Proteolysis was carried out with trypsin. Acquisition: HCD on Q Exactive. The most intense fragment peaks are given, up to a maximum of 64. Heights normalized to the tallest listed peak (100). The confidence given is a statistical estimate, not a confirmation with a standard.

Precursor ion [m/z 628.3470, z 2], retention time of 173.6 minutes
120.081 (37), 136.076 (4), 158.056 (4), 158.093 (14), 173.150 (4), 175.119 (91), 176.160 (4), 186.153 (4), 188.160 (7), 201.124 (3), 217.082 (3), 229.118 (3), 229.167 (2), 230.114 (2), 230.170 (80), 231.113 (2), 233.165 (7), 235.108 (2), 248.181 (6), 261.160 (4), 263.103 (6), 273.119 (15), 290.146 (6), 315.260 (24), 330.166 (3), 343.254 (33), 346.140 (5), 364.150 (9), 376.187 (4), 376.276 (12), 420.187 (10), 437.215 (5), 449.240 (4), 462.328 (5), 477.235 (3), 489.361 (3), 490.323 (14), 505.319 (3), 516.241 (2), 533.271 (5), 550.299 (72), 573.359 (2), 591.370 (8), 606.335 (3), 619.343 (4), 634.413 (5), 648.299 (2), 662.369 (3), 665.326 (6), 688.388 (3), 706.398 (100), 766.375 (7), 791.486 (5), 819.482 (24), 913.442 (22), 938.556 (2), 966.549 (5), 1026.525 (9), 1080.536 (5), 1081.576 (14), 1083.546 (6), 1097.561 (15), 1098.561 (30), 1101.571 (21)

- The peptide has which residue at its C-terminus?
  R = arginine.

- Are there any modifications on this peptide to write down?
  Yes. To be listed: a TMT 6/10/11-plex tag on the N-terminus.

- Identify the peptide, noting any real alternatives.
  (tmt)-LFTDLFDR
How sure: 0.99
Alternative assignments: none

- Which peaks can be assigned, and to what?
  175.119 = y1+; 290.146 = y2+; 437.215 = y3+; 550.299 = y4+; 665.326 = y5+; 766.375 = y6+; 913.442 = y7+; 343.254 = b1+; 490.323 = b2+; 591.370 = b3+; 706.398 = b4+; 819.482 = b5+; 966.549 = b6+; 1081.576 = b7+; 158.093 = y1-NH3+; 273.119 = y2-NH3+; 420.187 = y3-NH3+; 533.271 = y4-NH3+; 648.299 = y5-NH3+; 573.359 = b3-H2O+; 688.388 = b4-H2O+; 315.260 = a1+; 462.328 = a2+; 791.486 = a5+; 938.556 = a6+; 619.343 = precursor-H2O++; 201.124 = int. DL-CO; 217.082 = int. TD; 229.118 = int. DL; 233.165 = int. LF-CO; 235.108 = int. FD-CO; 261.160 = int. LF; 263.103 = int. FD; 330.166 = int. TDL; 346.140 = int. FTD-H2O; 364.150 = int. FTD; 376.187 = int. DLF; 477.235 = int. FTDL; 120.081 = Imm-F; 230.170 = cleaved tag

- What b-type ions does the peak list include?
  b1, b2, b3, b4, b5, b6 and b7.

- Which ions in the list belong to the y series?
  y1, y2, y3, y4, y5, y6 and y7.